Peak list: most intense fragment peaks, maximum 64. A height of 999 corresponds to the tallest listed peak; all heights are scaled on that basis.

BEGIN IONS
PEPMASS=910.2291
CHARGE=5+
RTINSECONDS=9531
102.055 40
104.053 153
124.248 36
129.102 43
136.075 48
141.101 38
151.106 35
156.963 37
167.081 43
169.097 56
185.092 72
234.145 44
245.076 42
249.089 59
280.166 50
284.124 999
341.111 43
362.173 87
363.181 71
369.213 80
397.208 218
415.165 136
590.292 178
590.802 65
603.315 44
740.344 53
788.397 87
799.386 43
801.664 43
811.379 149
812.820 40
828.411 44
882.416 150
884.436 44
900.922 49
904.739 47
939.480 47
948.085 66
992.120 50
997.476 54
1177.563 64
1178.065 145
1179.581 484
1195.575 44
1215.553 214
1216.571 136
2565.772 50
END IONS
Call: [Carbamyl]-LKEC[Carbamidomethyl]C[Carbamidomethyl]DKPLLEKSHC[Carbamidomethyl]LAEVENDEMPADLPSLAADYVESK
Certainty: very low, 25%
Measured neutral mass: 4546.109 Da
Interpreted peaks: immonium E at 102.055; immonium M at 104.053; a1 at 129.102; immonium Y at 136.075; y2 at 234.145; int PAD at 284.124; y3 at 363.181; int PSLA at 369.213; b3-NH3 at 397.208; int MPAD at 415.165; y11(2+) at 590.292; y6 at 740.344; y15(2+) at 788.397; y7 at 811.379; y8 at 882.416; b22(3+) at 904.739; b19(2+) at 1177.563; b19(2+) iso1 at 1178.065; y11 at 1179.581

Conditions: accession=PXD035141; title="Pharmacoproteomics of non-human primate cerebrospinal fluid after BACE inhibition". Source species: Macaca mulatta. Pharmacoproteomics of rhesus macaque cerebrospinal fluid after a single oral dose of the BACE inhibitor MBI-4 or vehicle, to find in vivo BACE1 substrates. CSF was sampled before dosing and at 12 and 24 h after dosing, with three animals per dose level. Sample conditions: material: cerebrospinal fluid. The digest was prepared with trypsin. The fragmentation method was HCD, and the measurements were made on Q Exactive.